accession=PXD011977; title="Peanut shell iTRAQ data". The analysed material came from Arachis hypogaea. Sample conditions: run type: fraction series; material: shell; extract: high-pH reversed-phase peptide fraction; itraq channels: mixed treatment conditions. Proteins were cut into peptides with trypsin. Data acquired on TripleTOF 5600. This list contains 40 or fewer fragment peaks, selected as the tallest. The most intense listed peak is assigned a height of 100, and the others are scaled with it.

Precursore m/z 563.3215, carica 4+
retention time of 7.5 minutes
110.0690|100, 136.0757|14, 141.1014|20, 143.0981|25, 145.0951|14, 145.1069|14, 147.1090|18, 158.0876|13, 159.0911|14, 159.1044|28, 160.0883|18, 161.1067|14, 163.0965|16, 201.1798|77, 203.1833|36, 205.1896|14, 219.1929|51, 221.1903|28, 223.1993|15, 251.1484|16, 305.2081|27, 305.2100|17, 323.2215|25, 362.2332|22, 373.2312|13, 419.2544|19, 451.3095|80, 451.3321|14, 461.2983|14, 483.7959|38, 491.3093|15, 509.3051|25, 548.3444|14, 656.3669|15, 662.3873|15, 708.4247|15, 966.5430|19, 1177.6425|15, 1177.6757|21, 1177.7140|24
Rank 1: [+304.2054]-NK[+304.2054]DPNHVEWAK[+304.2054]
Probability correct: 0.99
Modified residues: an iTRAQ 8-plex tag on the N-terminus, an iTRAQ 8-plex tag on K2 and an iTRAQ 8-plex tag on K11; Elemental formula: C80[13C]21H160N27[15N]3O27; Theoretical neutral mass: 2249.2685 Da; Matched intensity: 31%; Backbone bonds with an ion: 5 of 10; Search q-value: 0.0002; Precursor neutral mass: 2249.257 Da; Residues the ladder does not order: K2-D3, P4-N5, H6-E8, W9-A10
Peak labels: [(110.07, "imm. H"), (159.09, "imm. W"), (305.21, "intact tag"), (419.25, "b_1"), (451.31, "y_1"), (483.80, "b_3++"), (708.42, "y_3"), (1177.68, "b_5")]